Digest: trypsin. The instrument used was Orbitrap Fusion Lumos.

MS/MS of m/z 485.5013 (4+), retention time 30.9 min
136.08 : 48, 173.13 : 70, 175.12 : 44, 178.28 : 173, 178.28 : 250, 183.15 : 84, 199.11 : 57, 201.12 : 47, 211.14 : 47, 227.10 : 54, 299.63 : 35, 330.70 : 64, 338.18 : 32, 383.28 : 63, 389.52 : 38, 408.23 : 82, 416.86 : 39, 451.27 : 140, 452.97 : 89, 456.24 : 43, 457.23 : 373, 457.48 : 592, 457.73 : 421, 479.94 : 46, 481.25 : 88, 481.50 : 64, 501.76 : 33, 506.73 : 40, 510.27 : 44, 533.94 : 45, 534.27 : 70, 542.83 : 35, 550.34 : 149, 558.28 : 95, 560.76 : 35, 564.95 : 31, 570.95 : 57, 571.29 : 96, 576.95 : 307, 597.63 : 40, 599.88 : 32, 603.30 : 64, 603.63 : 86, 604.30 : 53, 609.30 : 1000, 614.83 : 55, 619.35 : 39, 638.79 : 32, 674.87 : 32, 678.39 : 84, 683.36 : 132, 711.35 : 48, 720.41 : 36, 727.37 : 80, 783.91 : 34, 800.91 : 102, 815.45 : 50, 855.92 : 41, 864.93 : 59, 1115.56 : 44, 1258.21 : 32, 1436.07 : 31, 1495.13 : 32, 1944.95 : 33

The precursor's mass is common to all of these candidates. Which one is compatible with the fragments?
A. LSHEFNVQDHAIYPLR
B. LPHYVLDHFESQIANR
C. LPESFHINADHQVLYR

Option C: LPESFHINADHQVLYR. Series b and y, matched ions: 4 for A, 5 for B and 17 for C.

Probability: 99%
Matched peaks:
imm. Y: 136.08
y1: 175.12
a2: 183.15
int PE-CO: 199.11
b2: 211.14
int PE: 227.10
y2: 338.18
y6²⁺: 408.23
y3: 451.27
y7-NH3²⁺: 457.23
y7-NH3²⁺ 13C: 457.73
parent-NH3⁴⁺: 481.25
parent-NH3⁴⁺ 13C: 481.50
y13³⁺: 533.94
y13³⁺ 13C: 534.27
y4: 550.34
y9²⁺: 558.28
y14³⁺: 576.95
y15³⁺: 609.30
y10²⁺: 614.83
y5: 678.39
y11²⁺: 683.36
b6: 711.35
y6: 815.45
y14-H2O²⁺: 855.92
y14²⁺: 864.93
y9: 1115.56